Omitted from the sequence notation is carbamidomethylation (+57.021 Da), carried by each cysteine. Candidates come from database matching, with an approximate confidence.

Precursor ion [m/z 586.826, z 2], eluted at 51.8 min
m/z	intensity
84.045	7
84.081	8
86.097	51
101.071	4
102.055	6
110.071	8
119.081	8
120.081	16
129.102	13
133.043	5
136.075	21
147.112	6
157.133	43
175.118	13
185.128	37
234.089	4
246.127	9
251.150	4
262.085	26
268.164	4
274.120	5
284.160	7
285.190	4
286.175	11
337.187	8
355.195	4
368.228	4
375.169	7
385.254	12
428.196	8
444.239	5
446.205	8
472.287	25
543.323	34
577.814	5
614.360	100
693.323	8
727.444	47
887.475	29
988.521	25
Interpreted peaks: 175.118 y1 +R; 385.254 y3 +PL; 472.287 y4 +S; 543.323 y5 +A; 614.360 y6 +A; 727.444 y7 +I; 887.475 y8 +C; 444.239 y8++; 988.521 y9 +T; 185.128 b2 +AL; 286.175 b3 +T; 446.205 b4 +C; 368.228 y3-NH3; 268.164 b3-H2O; 428.196 b4-H2O; 157.133 a2; 577.814 precursor-H2O++; 234.089 int(TC-CO); 246.127 int(CI-CO); 262.085 int(TC); 274.120 int(CI); 375.169 int(LTC); 86.097 imm. L/I; 133.043 imm. C(cam)
Proposed sequence: ALTCIAASPLR (very high, 99%)
Molecular formula: C50H89N15O15S
Backbone bonds with an ion: 8 of 10
Taxon: Nasonia vitripennis
Observed mass: 1171.637 Da
Order taken from the database: A1-L2, P9-L10

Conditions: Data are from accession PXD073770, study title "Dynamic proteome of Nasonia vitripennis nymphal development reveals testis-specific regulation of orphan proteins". Material from Nasonia vitripennis was analysed. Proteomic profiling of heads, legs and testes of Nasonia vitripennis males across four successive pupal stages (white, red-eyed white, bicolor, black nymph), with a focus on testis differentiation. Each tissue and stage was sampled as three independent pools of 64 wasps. Digestion enzyme: trypsin. The spectra were recorded on Q Exactive HF.